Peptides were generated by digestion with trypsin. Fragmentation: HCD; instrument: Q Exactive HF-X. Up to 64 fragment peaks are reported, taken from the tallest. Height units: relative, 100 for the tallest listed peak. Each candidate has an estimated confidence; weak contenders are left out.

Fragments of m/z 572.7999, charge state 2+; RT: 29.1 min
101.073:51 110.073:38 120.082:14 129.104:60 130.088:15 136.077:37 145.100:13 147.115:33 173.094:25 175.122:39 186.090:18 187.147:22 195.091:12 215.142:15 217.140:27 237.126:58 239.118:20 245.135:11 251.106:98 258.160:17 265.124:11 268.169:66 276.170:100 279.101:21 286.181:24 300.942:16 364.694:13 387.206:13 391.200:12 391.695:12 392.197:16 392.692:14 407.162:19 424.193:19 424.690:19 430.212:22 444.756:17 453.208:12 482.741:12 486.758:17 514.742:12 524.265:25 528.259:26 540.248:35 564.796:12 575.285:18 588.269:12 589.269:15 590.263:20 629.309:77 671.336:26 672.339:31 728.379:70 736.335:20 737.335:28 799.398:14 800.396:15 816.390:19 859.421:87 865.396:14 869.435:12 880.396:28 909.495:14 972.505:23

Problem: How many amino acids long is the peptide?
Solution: 10 amino acid residues.

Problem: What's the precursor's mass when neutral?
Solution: 1143.585 Da, the result of (m/z minus 1.00728) times 2.

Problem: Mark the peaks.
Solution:
m/z 276.170: y2
m/z 859.421: y7
m/z 629.309: y5
m/z 728.379: y6
m/z 268.169: b3-H2O
m/z 175.122: y1
m/z 110.073: imm. H
m/z 528.259: y4
m/z 173.094: b2
m/z 286.181: b3
m/z 972.505: y8
m/z 430.212: y7 2+
m/z 486.758: y8 2+
m/z 258.160: y2-H2O
m/z 145.100: a2
m/z 364.694: y6 2+
m/z 391.200: y3
m/z 869.435: b8

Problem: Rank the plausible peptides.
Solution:
1. ATIMVTHDTR, secure

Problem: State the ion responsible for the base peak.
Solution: m/z 276.170 = y2; the last 2 residues (TR), charge 1+.